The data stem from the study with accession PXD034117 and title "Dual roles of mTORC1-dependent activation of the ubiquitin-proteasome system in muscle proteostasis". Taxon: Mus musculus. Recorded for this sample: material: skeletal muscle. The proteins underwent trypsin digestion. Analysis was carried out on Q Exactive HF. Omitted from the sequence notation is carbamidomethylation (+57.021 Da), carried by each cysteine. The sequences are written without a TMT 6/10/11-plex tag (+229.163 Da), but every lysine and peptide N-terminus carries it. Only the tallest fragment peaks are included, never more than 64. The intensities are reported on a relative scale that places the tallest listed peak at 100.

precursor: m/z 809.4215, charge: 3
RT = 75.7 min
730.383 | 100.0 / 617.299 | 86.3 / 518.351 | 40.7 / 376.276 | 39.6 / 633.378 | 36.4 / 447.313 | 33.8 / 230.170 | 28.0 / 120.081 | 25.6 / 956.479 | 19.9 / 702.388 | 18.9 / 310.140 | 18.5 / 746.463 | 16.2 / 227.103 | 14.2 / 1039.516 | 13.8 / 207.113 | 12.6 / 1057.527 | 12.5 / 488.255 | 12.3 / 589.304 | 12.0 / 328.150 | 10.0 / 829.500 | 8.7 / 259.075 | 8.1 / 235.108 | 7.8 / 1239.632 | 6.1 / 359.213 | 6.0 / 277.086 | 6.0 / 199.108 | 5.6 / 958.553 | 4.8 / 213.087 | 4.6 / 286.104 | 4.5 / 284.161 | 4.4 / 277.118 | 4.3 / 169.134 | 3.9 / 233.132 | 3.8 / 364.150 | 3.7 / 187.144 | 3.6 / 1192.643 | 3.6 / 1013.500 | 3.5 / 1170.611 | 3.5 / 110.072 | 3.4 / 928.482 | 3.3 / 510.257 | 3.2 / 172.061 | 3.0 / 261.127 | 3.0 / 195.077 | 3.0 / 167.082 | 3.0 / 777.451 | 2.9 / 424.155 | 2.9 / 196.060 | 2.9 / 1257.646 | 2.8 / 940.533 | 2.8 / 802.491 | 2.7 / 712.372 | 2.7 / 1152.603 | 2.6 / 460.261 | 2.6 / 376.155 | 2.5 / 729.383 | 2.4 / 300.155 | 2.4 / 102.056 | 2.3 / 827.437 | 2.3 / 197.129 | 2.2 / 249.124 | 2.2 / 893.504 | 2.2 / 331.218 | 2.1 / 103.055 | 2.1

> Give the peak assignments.
376.276 [y1] | 447.313 [y2] | 518.351 [y3] | 633.378 [y4] | 746.463 [y5] | 893.504 [y6] | 359.213 [b1] | 488.255 [b2] | 617.299 [b3] | 730.383 [b4] | 827.437 [b5] | 956.479 [b6] | 1057.527 [b7] | 1170.611 [b8] | 1257.646 [b9] | 829.500 [y6-CH4SO] | 1192.643 [y9-CH4SO] | 712.372 [b4-H2O] | 1039.516 [b7-H2O] | 1152.603 [b8-H2O] | 1239.632 [b9-H2O] | 331.218 [a1] | 460.261 [a2] | 589.304 [a3] | 702.388 [a4] | 928.482 [a6] | 199.108 [int(PE-CO)] | 207.113 [int(SF-CO)] | 227.103 [int(PE)] | 233.132 [int(M[Oxidation]L-CO)] | 235.108 [int(SF)] | 249.124 [int(FE-CO)] | 259.075 [int(EM[Oxidation]-H2O)] | 261.127 [int(M[Oxidation]L)] | 277.086 [int(EM[Oxidation])] | 277.118 [int(FE)] | 300.155 [int(LDA)] | 310.140 [int(PET-H2O)] | 328.150 [int(PET)] | 364.150 [int(SFE)] | 376.155 [int(M[Oxidation]LD)] | 424.155 [int(FEM[Oxidation])] | 102.056 [imm E] | 120.081 [imm F] | 230.170 [cleaved tag]

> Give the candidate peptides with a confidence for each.
1) EEEIPETISFEM[Oxidation]LDAAK, 99%